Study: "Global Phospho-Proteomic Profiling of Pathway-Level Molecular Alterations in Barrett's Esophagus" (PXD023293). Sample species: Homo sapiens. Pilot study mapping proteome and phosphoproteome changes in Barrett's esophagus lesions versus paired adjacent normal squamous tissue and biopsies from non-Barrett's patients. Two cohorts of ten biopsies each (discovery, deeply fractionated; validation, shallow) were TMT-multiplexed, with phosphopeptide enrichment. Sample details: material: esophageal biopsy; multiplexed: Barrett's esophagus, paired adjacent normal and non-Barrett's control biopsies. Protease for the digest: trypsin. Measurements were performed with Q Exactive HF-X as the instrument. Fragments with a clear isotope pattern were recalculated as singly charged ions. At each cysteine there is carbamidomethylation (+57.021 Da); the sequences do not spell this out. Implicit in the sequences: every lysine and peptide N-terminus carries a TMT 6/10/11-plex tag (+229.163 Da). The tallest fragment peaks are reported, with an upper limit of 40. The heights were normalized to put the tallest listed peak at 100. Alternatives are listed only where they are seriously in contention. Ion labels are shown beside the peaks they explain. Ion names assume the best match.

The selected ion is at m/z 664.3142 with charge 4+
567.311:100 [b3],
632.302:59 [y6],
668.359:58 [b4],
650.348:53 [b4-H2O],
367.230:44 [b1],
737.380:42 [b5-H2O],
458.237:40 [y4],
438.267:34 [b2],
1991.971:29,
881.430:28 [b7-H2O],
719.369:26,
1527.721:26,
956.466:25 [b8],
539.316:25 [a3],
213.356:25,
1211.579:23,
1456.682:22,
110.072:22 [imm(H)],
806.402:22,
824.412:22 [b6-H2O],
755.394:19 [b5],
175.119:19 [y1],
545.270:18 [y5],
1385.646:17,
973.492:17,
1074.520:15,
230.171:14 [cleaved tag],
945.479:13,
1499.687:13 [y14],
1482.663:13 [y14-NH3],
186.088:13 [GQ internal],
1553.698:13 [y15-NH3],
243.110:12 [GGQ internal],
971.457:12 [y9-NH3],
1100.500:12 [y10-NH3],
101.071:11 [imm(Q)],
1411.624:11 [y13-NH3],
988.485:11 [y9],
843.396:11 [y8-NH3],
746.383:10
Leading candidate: HAETSSGGQAASSHEQAR[Deamidated]SSPGER
ID confidence: probable
Alternative assignments: none
Modified residues: citrullination on R18
Calculated monoisotopic mass: 2653.2280 Da
Mass error: -0.1 ppm
Protein match: Filaggrin (FLG, P20930)
Species: Homo sapiens